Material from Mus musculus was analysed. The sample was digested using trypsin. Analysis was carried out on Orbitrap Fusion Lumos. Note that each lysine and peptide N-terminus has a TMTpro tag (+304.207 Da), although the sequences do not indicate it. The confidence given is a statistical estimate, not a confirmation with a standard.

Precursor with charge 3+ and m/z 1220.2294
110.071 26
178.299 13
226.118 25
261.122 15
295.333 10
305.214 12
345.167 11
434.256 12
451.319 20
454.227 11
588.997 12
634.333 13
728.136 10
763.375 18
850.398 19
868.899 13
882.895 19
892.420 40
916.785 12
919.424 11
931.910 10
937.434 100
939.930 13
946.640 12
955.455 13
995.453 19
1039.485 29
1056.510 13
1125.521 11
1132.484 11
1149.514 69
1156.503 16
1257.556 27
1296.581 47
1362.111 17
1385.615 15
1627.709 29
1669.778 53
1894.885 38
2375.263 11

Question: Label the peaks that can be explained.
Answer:
- 226.118: y3 2+
- 850.398: y8
- 937.434: y9
- 1149.514: y11
- 1296.581: y12
- 1669.778: y15
- 1894.885: y17
- 434.256: b1
- 634.333: b3
- 763.375: b4
- 892.420: b5
- 1039.485: b6
- 1257.556: b7
- 1385.615: b8
- 1627.709: b10
- 882.895: b11 2+
- 995.453: b13 2+
- 261.122: y4-NH3 2+
- 919.424: y9-H2O
- 1132.484: y11-NH3
- 110.071: H immonium
- 305.214: cleaved tag

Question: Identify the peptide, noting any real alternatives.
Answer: EAEEEFW[Dioxidation]QNQHPQPYIFPDSPGGTSFER, very likely

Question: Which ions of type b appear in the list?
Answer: b1, b3, b4, b5, b6, b7, b8, b10, b11 and b13.

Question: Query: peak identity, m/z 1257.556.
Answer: The identity of the m/z 1257.556 peak is b7: the first 7 residues (EAEEEFW), charge 1+.

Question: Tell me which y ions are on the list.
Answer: y3, y8, y9, y11, y12, y15 and y17.